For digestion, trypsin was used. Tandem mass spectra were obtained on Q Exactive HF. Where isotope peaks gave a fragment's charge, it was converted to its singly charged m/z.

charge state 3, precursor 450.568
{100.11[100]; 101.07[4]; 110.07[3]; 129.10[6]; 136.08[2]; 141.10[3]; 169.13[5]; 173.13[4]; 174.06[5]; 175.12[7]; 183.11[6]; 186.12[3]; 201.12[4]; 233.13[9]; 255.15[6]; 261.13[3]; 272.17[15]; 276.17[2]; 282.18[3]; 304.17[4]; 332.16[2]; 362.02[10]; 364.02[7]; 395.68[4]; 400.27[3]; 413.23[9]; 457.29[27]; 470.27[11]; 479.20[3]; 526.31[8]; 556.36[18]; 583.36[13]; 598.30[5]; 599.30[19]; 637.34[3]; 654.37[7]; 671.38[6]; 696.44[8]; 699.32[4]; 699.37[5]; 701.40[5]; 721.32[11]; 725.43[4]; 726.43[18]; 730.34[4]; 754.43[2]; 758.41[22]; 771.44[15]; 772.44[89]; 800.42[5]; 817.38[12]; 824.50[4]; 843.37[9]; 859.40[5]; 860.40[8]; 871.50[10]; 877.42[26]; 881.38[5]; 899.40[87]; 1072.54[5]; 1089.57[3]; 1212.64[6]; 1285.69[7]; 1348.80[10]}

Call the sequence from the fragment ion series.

Precursor: m/z 450.568; charge: 3+; neutral mass: 1348.682 Da.

Start at 19.018 (water plus a proton) and follow the y series from the C-terminus:
y1 175.12: +156.10 = R
y2 272.17: +97.05 = P
y3 400.27: +128.10 = K
y4 457.29: +57.02 = G
y5 556.36: +99.07 = V
y6 671.38: +115.02 = D
y7 758.41: +87.03 = S
y8 871.50: +113.09 = L/I
y 1089.57: +218.07 = maybe A + M(+15.99), or M + S; order not shown
Remainder from the last y ion to MH+: 260.12 = maybe L/I + M(+15.99), or P + Y; order not shown

b series | from N-terminus | start H+ (1.007):
b2 261.13: +260.12 = maybe L/I + M(+15.99), or P + Y; order not shown
b 479.20: +218.07 = maybe A + M(+15.99), or M + S; order not shown

These singly charged ions give only part of the sequence: (260.12 Da)(218.07 Da)LSDVGKPR. I and L are not distinguished.

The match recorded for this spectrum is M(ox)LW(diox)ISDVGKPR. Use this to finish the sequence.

Gap 260.12 -> M(ox)L (260.119)
Gap 218.07 -> W(diox) (218.069)
Its calculated mass is 1348.681 Da, and the precursor gives 1348.682.

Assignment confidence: good
Explained peaks: 175.12 = y1, 233.13 = a2, 255.15 = y2-NH3, 261.13 = b2, 272.17 = y2, 400.27 = y3, 457.29 = y4, 479.20 = b3, 556.36 = y5, 671.38 = y6, 730.34 = b6-CH4SO, 758.41 = y7, 871.50 = y8, 1072.54 = y9-NH3, 1089.57 = y9